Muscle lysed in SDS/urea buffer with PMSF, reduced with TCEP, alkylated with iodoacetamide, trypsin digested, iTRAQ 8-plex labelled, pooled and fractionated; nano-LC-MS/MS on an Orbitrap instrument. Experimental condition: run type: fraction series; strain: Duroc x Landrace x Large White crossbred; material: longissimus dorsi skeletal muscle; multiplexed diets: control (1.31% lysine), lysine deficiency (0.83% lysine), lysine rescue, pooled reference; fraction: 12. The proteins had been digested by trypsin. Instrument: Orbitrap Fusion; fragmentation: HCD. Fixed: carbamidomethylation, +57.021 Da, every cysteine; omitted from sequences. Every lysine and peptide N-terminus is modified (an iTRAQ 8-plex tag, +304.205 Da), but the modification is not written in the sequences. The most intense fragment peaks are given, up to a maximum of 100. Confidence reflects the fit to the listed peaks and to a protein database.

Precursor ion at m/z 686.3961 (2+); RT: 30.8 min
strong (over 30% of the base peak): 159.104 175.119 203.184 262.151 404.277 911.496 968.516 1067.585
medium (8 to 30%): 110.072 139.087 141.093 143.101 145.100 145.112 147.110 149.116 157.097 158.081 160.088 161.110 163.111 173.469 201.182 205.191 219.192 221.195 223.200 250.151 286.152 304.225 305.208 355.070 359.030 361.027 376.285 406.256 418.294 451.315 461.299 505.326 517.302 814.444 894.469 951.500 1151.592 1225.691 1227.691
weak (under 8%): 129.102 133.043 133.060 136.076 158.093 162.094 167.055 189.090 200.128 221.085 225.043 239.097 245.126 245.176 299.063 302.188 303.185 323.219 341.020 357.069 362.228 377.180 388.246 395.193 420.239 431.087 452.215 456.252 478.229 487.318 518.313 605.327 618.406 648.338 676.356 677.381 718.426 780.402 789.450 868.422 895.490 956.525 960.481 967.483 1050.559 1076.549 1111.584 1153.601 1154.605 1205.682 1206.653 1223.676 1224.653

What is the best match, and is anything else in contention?
VGPPAETIQR, very high, 99%

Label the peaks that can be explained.
175.12  y1 +R
517.30  y4 +TIQ
814.44  y7 +PAE
911.50  y8 +P
456.25  y8 2+
968.52  y9 +G
404.28  b1 +V
461.30  b2 +G
956.53  b7
158.09  y1-NH3
286.15  y2-NH3
894.47  y8-NH3
951.50  y9-NH3
376.29  a1
677.38  precursor-H2O 2+
395.19  PPAE internal

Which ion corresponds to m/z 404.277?
m/z 404.277 is assigned as b1, that is, the first residue (V), charge 1+.

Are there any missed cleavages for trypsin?
No site was missed.

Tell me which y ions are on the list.
y1, y4, y7, y8 and y9.

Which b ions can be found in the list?
b1, b2 and b7.